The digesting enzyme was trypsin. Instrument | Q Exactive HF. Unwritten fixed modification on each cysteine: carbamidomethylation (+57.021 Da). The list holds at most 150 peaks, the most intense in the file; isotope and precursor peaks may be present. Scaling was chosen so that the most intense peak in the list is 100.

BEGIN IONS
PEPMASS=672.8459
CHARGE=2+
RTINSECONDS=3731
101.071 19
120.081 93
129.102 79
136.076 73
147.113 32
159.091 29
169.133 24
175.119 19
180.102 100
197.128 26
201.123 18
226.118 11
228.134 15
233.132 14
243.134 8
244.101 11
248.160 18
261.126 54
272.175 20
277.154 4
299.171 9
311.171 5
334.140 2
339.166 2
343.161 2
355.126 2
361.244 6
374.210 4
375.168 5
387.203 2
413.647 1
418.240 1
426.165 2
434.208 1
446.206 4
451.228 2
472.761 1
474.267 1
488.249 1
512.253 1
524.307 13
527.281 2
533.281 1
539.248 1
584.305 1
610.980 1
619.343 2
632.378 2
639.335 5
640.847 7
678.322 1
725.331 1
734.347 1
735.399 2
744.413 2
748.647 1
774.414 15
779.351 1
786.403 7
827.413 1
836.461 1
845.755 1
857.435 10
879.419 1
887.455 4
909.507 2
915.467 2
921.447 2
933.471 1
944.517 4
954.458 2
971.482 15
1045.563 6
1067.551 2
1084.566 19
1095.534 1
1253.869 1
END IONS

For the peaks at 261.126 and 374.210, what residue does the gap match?
A gap of 113.084 fits leucine or isoleucine (L/I), residue mass 113.084.

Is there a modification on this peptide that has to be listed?
Yes, this peptide carries oxidation on M2.

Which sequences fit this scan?
IM(ox)LNAFDYLTK
Assignment confidence: almost certain, 99%
Alternative assignments: none found

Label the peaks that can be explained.
ion	m/z
immonium F	120.081
y1-H2O	129.102
immonium Y	136.076
b2	261.126
y1	147.113
b2-CH4SO	197.128
y9	1084.566
y2	248.160
y8	971.482
LN internal	228.134
a2	233.132
y4	524.307
y7	857.435
LNA internal	299.171
y6	786.403
parent-CH4SO++	640.847
y3	361.244
M(ox)LN internal	375.168
y5	639.335
YL internal	277.154
M(ox)LNA internal	446.206
b3	374.210
FDY internal	426.165
AFD internal	334.140
y8-NH3	954.458
b4	488.249
FDYL internal	539.248

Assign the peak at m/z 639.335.
It is y5 at m/z 639.335: the last 5 residues (DYLTK), charge 1+.

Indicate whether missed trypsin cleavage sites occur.
No missed cleavages.

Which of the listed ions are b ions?
b2, b3 and b4.

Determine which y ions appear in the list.
y1, y2, y3, y4, y5, y6, y7, y8 and y9.